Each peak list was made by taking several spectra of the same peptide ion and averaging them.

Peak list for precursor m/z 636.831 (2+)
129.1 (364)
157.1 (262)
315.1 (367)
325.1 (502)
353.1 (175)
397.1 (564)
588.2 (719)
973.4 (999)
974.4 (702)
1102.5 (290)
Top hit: GLEAAAATAAEAAR
P(correct): 60%
Interpreted peaks: 588.2 (y6) | 973.4 (y11) | 1102.5 (y12) | 157.1 (y1-H2O) | 353.1 (b4-H2O) | 974.4 (y11 M+1)

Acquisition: The sample material stems from Zea mays. The data were collected using HCD fragmentation. The fragment scans are low resolution (about ±0.5 m/z).